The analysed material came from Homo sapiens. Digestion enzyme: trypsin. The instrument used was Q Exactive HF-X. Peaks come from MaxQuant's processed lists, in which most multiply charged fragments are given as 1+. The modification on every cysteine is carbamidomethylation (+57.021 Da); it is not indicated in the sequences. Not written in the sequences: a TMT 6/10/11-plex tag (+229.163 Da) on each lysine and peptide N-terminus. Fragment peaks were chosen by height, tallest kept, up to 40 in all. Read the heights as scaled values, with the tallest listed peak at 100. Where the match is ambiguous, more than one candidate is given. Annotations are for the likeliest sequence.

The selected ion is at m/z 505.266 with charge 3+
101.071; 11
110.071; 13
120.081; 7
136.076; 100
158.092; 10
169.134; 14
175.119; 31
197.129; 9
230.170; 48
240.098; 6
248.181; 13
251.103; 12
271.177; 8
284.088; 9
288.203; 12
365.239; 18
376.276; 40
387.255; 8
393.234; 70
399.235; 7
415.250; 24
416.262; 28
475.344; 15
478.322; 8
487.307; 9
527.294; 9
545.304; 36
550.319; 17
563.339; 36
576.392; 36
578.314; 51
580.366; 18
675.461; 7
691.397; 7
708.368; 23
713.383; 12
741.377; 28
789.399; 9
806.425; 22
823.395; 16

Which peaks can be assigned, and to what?
136.076 = Y immonium; 393.234 = b1; 230.170 = cleaved tag; 545.304 = y4; 563.339 = b3; 175.119 = y1; 416.262 = y3; 708.368 = y5; 806.425 = b5; 365.239 = a1; 823.395 = y6; 288.203 = y2; 101.071 = Q immonium; 158.092 = y1-NH3; 527.294 = y4-H2O; 789.399 = b5-NH3; 271.177 = y2-NH3; 478.322 = a2; 691.397 = b4; 399.235 = y3-NH3

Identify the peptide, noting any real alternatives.
1. YLGQDYEQLR (confidence 99%)

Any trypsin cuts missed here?
Missed sites: 0.

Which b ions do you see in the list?
b1, b3, b4 and b5.